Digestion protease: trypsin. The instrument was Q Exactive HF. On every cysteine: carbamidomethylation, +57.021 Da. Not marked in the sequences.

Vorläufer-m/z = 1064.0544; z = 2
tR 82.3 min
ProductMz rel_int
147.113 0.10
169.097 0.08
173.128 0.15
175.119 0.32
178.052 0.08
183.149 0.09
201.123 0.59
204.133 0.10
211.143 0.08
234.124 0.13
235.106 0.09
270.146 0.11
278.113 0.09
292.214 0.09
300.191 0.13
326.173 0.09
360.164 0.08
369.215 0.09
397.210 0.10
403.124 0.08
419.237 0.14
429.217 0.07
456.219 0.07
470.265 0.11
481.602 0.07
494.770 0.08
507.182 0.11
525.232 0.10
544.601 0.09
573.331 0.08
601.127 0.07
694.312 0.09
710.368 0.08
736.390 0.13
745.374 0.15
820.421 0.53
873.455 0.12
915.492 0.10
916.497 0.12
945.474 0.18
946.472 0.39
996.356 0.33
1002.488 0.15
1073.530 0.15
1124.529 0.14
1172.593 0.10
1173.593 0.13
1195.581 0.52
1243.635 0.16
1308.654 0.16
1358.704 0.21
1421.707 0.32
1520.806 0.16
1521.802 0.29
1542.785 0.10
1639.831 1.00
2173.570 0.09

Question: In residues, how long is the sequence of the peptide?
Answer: The peptide is 20 residues long.

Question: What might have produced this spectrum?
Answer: SIVSTPLADAVAEHYGVELR
Est. probability: 0.99
Also possible: none close

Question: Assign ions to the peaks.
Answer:
y15	1639.831
b2	201.123
y15(2+)	820.421
y1	175.119
y11	1243.635
y8	1002.488
a2	173.128
y9	1073.530
y6	736.390
y10+i	1173.593
b3	300.191
y7	873.455
b5-H2O	470.265
y10	1172.593
y14	1542.785
b4-H2O	369.215
PL-CO internal	183.149
PL internal	211.143
y5	573.331

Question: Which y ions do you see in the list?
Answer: y1, y5, y6, y7, y8, y9, y10, y11, y14 and y15.

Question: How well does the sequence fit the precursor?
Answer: Compared with the calculated m/z (1064.0577), the error amounts to -3.1 ppm.

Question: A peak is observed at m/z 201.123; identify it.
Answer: The ion b2 accounts for m/z 201.123: the first 2 residues (SI), charge 1+.

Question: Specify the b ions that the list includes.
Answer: b2 and b3.